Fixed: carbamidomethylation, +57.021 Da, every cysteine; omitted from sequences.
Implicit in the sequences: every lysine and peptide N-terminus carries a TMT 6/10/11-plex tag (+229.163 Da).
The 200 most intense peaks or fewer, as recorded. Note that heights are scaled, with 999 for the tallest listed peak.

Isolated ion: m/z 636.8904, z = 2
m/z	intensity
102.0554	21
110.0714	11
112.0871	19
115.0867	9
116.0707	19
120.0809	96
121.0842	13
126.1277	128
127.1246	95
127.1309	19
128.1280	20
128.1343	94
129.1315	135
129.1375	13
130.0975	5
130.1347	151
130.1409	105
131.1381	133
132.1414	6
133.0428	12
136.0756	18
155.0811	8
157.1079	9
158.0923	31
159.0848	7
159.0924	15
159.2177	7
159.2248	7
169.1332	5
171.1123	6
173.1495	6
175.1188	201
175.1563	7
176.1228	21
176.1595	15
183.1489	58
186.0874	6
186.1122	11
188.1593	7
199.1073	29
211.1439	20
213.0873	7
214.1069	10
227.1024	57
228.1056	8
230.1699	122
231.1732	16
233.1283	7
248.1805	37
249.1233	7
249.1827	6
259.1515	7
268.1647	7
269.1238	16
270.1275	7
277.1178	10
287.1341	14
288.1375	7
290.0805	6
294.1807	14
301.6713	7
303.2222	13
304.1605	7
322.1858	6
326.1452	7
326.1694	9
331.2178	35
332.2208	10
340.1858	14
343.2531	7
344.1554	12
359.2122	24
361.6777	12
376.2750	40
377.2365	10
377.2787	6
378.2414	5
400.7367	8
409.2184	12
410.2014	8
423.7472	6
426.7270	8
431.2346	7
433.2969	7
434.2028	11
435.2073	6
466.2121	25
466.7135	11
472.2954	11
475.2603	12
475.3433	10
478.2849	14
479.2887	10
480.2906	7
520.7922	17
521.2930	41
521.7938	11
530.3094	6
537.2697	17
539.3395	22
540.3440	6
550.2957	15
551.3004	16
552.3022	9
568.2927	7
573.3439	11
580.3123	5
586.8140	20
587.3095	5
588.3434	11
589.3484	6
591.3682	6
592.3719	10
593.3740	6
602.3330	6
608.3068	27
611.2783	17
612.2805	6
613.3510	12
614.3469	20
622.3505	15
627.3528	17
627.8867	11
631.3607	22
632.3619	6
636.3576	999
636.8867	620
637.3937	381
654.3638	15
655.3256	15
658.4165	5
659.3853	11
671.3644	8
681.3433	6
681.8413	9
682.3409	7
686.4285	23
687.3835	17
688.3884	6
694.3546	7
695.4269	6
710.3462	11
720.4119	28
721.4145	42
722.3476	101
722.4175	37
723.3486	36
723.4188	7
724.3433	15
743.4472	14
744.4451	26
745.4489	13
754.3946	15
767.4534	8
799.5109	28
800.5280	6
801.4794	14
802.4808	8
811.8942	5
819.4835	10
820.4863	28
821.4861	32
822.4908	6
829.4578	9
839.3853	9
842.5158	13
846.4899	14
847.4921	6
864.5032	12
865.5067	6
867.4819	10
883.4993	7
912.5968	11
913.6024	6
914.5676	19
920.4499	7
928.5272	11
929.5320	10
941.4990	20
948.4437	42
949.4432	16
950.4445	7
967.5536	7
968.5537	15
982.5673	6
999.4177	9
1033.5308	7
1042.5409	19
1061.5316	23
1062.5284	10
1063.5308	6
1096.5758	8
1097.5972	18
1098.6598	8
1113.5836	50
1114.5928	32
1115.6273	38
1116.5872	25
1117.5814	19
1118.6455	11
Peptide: EITLLLGER
Certainty: 99%
Other candidates: none
Modifications: only the fixed ones | Monoisotopic mass: 1271.7652 Da | Precursor error: +0.8 ppm | Matched intensity: 44% | Bonds covered: 8 of 8 | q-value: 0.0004 | Organism: Oceanidesulfovibrio marinus | Residues the ladder does not order: none
Matched peaks: 175.1188 = y1+ | 304.1605 = y2+ | 294.1807 = y5++ | 801.4794 = y7+ | 914.5676 = y8+ | 359.2122 = b1+ | 472.2954 = b2+ | 573.3439 = b3+ | 686.4285 = b4+ | 799.5109 = b5+ | 912.5968 = b6+ | 1098.6598 = b8+ | 157.1079 = y1-H2O+ | 158.0923 = y1-NH3+ | 287.1341 = y2-NH3+ | 344.1554 = y3-NH3+ | 331.2178 = a1+ | 627.8867 = parent-H2O++ | 636.8867 = parent++ | 102.0554 = immonium E | 112.0871 = immonium R-NH3 | 230.1699 = tag ion | 126.1277 = reporter ion | 127.1246 = reporter ion | 127.1309 = reporter ion | 128.1280 = reporter ion | 128.1343 = reporter ion | 129.1315 = reporter ion | 129.1375 = reporter ion | 130.1347 = reporter ion | 130.1409 = reporter ion | 131.1381 = reporter ion | 132.1414 = reporter ion isotope | 176.1228 = y1+ isotope | 231.1732 = tag ion isotope | 332.2208 = a1+ isotope | 637.3937 = parent++ isotope | 802.4808 = y7+ isotope | 913.6024 = b6+ isotope
Apparently also in the isolation window: ISEAGLAGLLVSHAANR, 3+, precursor 636.70. Ions: 431.2346 = y4+ | 568.2927 = y5+ | 655.3256 = y6+ | 687.3835 = b5+ | 754.3946 = y7+ | 867.4819 = y8+ | 928.5272 = b8+

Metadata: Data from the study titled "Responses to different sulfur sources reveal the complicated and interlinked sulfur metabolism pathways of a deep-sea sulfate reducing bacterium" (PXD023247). Source organism: Oceanidesulfovibrio marinus. Conditions of this sample: run type: fraction series; strain: CS1; material: cells. Peptides were generated by digestion with trypsin. Fragmentation was carried out by HCD, with Q Exactive Plus as the instrument.